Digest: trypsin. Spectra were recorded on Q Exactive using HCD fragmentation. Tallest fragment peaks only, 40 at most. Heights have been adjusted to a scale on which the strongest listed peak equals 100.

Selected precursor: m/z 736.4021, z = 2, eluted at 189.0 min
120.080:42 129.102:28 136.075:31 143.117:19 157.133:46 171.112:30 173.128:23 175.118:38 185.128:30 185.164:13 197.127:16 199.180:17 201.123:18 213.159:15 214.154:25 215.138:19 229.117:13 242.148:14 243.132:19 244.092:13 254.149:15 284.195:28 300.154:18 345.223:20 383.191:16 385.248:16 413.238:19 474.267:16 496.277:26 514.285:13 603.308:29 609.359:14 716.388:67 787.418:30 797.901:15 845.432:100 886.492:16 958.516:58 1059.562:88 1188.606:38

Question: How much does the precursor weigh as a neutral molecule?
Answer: M = (m/z − 1.00728) × 2 = 1470.790 Da.

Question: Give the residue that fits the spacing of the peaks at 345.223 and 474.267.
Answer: Gap of 129.044 observed, consistent with residue mass 129.043 for glutamate (E).

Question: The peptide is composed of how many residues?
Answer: Number of residues: 13.

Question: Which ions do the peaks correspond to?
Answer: 175.118 -> y1 +R; 345.223 -> y3 +GL; 474.267 -> y4 +E; 603.308 -> y5 +E; 716.388 -> y6 +L; 845.432 -> y7 +E; 958.516 -> y8 +I; 1059.562 -> y9 +T; 1188.606 -> y10 +E; 171.112 -> b2 +LG; 284.195 -> b3 +L; 413.238 -> b4 +E; 514.285 -> b5 +T; 496.277 -> b5-H2O; 609.359 -> b6-H2O; 143.117 -> a2; 197.127 -> int TI-H2O; 215.138 -> int TI; 243.132 -> int LE; 300.154 -> int GLE

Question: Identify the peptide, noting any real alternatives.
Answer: LGLETIELEEGLR
Match confidence: near certain, 99%